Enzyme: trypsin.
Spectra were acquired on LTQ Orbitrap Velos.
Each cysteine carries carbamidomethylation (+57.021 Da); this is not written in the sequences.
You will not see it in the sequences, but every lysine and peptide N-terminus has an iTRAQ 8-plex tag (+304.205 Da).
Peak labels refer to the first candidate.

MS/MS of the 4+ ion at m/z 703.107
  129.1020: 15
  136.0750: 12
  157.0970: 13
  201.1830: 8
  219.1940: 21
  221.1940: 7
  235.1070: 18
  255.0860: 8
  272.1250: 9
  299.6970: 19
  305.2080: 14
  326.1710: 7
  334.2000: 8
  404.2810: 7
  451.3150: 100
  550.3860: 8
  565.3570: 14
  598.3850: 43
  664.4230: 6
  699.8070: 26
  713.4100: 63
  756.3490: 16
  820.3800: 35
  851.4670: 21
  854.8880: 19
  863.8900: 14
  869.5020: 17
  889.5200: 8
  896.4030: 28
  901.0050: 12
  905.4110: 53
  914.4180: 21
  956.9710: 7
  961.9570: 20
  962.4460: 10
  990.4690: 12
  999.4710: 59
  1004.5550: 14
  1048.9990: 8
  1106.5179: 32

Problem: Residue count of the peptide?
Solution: Number of residues: 19.

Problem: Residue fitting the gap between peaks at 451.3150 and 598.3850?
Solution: They sit 147.0700 apart, and that matches phenylalanine (F) (residue mass 147.0684).

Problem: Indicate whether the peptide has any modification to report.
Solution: No.

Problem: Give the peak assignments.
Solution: 129.1020 int(GV-CO); 157.0970 int(GV); 235.1070 int(SF); 272.1250 int(GVD); 299.6970 y2++; 451.3150 y1; 598.3850 y2; 699.8070 b9++; 713.4100 y3; 756.3490 b10++; 820.3800 b11++; 854.8880 b12-H2O++; 863.8900 b12++; 869.5020 y5; 905.4110 b13-H2O++; 914.4180 b13++; 961.9570 b14-H2O++; 962.4460 b14-NH3++; 990.4690 b15-H2O++; 999.4710 b15++; 1048.9990 b16++; 1106.5179 b17++

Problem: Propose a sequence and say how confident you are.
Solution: FTDDSFDEHIQSTIGVDFK, probability 0.99

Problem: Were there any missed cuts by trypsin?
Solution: None.